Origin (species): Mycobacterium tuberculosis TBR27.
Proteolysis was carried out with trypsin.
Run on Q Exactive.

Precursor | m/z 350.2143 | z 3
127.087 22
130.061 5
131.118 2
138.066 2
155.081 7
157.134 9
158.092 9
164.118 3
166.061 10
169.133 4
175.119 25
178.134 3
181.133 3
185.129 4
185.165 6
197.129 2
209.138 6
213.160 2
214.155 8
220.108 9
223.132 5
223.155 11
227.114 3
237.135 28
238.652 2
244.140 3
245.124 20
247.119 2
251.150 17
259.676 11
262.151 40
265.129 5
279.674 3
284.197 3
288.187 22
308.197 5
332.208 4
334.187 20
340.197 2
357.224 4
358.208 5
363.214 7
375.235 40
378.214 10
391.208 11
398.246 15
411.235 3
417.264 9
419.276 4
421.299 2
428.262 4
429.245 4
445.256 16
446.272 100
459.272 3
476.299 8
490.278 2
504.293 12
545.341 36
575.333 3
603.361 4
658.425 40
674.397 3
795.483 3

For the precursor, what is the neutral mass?
1047.621 Da [(m/z − 1.00728) × 3].

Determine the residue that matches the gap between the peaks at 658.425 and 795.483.
The gap comes to 137.058. The residue that fits is histidine (H), residue mass 137.059.

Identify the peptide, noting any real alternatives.
GPVHLVALSR
Match confidence: 99%
Next best: none in contention

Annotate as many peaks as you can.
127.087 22 a(2)
130.061 5 n/a
131.118 2 n/a
138.066 2 n/a
155.081 7 b(2)
157.134 9 internal AL-CO
158.092 9 y(1)-NH3
164.118 3 n/a
166.061 10 n/a
169.133 4 internal PV-CO
175.119 25 y(1)
178.134 3 n/a
181.133 3 n/a
185.129 4 internal AL
185.165 6 internal LV-CO
197.129 2 internal PV
209.138 6 internal VH-CO
213.160 2 internal LV
214.155 8 n/a
220.108 9 n/a
223.132 5 n/a
223.155 11 internal HL-CO
227.114 3 n/a
237.135 28 internal VH
238.652 2 n/a
244.140 3 y(2)-H2O
245.124 20 y(2)-NH3
247.119 2 n/a
251.150 17 internal HL
259.676 11 n/a
262.151 40 y(2)
265.129 5 n/a
279.674 3 n/a
284.197 3 internal LVA
288.187 22 n/a
308.197 5 n/a
332.208 4 n/a
334.187 20 internal PVH
340.197 2 n/a
357.224 4 y(3)-H2O
358.208 5 y(3)-NH3
363.214 7 a(4)
375.235 40 y(3)
378.214 10 n/a
391.208 11 b(4)
398.246 15 y(7)++
411.235 3 n/a
417.264 9 n/a
419.276 4 n/a
421.299 2 n/a
428.262 4 y(4)-H2O
429.245 4 y(4)-NH3
445.256 16 n/a
446.272 100 y(4)
459.272 3 n/a
476.299 8 a(5)
490.278 2 n/a
504.293 12 b(5)
545.341 36 y(5)
575.333 3 n/a
603.361 4 b(6)
658.425 40 y(6)
674.397 3 b(7)
795.483 3 y(7)

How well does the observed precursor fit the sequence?
The theoretical value, m/z 350.2136, yields a relative error of +2.1 ppm.